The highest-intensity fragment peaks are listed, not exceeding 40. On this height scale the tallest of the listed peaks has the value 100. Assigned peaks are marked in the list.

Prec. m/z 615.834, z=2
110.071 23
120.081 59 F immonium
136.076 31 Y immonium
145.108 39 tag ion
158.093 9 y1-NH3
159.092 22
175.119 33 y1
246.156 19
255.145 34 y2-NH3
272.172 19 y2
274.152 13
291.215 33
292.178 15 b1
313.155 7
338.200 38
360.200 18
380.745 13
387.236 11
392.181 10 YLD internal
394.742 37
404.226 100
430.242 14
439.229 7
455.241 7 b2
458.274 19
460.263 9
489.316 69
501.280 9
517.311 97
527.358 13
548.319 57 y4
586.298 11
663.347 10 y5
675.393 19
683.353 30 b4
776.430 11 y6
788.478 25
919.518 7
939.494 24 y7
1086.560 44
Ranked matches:
#1 (+144.10)-FYLDLYPR (prob. 99%)
Mods: an iTRAQ 4-plex tag on the N-terminus | Theoretical neutral mass: 1229.6566 Da | Backbone bonds with an ion: 6 of 7 | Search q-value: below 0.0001 | Order not fixed by the main ion series: L5-Y6

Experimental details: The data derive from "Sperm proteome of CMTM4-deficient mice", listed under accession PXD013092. Species of origin: Mus musculus. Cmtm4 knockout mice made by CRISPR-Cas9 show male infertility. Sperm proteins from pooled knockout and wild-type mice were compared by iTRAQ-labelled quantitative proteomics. Conditions of this sample: material: sperm; itraq mix: Cmtm4 knockout and wild type. Digestion was done with trypsin. The instrument in this experiment was Q Exactive.